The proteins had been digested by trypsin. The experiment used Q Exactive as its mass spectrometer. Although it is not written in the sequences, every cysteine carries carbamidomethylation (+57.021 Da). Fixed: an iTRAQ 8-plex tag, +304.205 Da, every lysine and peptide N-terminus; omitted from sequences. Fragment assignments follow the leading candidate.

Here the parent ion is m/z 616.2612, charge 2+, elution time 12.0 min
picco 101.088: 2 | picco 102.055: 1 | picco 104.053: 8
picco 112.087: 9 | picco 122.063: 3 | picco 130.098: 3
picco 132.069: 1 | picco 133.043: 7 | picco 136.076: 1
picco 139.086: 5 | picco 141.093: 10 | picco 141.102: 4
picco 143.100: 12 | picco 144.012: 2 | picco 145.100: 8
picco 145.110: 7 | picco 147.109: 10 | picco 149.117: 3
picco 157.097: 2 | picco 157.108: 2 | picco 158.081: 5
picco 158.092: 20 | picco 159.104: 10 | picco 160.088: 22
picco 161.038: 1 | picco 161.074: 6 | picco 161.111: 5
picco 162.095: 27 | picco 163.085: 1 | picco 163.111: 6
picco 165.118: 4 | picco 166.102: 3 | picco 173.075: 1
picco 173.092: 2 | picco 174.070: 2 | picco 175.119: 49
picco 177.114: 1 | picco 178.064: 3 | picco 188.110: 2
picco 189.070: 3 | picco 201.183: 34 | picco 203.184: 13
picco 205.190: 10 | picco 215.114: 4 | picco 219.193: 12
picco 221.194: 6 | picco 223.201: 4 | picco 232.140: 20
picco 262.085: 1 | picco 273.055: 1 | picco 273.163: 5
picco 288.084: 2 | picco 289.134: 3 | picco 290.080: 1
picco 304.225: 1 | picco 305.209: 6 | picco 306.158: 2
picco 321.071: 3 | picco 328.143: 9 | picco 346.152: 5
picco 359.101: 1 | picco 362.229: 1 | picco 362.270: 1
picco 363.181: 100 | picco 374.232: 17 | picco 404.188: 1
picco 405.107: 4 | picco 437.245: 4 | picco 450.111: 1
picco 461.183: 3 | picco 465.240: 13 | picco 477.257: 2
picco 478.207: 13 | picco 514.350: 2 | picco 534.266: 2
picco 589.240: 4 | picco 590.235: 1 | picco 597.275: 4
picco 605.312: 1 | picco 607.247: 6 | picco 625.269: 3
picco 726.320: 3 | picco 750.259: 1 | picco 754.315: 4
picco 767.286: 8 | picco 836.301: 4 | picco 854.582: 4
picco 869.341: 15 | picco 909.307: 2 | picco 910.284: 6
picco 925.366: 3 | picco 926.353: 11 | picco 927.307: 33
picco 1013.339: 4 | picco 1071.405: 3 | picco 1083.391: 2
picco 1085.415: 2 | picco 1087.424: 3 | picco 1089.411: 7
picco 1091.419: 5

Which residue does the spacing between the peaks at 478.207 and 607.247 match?
The gap is 129.040, which matches glutamate (E), residue mass 129.043.

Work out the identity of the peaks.
363.181 -> y3; 175.119 -> y1; 158.092 -> y1-NH3; 869.341 -> b4; 465.240 -> b1; 478.207 -> y4; 926.353 -> b5; 112.087 -> immonium R-NH3; 767.286 -> y6; 104.053 -> immonium M; 133.043 -> immonium C(cam); 305.209 -> intact tag; 607.247 -> y5; 346.152 -> y3-NH3; 589.240 -> y5-H2O; 437.245 -> a1; 597.275 -> a2; 754.315 -> b3; 405.107 -> int. CED; 289.134 -> y2-NH3; 625.269 -> b2; 461.183 -> y4-NH3; 726.320 -> a3; 157.108 -> y1-H2O; 306.158 -> y2; 102.055 -> immonium E; 750.259 -> y6-NH3

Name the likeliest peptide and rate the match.
- CCEDGMR | secure

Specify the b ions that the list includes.
b1, b2, b3, b4 and b5.

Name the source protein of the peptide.
Complement C3 (C3, P01024), residues 693 to 699 (other genes whose proteins hold it: 1).

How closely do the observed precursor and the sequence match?
m/z (calc) = 616.2622; error = -1.6 ppm.

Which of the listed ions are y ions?
y1, y2, y3, y4, y5 and y6.